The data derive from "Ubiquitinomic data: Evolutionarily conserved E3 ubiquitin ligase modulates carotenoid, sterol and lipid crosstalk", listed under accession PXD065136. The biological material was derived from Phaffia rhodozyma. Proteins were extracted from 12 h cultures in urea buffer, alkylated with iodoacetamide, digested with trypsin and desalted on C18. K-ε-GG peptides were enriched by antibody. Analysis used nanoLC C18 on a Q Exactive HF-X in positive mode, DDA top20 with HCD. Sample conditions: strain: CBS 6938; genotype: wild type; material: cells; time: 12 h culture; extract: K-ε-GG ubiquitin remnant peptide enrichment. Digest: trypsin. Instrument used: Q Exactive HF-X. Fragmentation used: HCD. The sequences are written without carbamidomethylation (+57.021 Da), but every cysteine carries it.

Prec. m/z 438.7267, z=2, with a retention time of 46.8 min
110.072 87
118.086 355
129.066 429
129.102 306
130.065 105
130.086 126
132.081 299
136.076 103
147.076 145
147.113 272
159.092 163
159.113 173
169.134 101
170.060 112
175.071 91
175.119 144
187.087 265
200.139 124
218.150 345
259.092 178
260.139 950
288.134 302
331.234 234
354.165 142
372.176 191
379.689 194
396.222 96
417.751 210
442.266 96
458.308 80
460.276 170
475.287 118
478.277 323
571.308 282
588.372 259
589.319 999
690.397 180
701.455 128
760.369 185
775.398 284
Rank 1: TWEELAK
Assignment confidence: 99%
Chemical formula: C40H61N9O13
Precursor error: -0.0 ppm
Matched intensity: 57%
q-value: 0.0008
Taxon: Phaffia rhodozyma
Precursor neutral mass: 875.439 Da
Order not fixed by the main ion series: none
Fragment ions:
110.072 87 none
118.086 355 none
129.066 429 none
129.102 306 y1-H2O
130.065 105 none
130.086 126 y1-NH3
132.081 299 none
136.076 103 none
147.076 145 none
147.113 272 y1
159.092 163 imm W
159.113 173 none
169.134 101 none
170.060 112 none
175.071 91 none
175.119 144 none
187.087 265 none
200.139 124 y2-H2O
218.150 345 y2
259.092 178 EE internal
260.139 950 a2
288.134 302 b2
331.234 234 y3
354.165 142 EEL-H2O internal
372.176 191 EEL internal
379.689 194 y6-NH3++
396.222 96 none
417.751 210 none
442.266 96 y4-H2O
458.308 80 none
460.276 170 y4
475.287 118 none
478.277 323 none
571.308 282 y5-H2O
588.372 259 none
589.319 999 y5
690.397 180 none
701.455 128 none
760.369 185 none
775.398 284 y6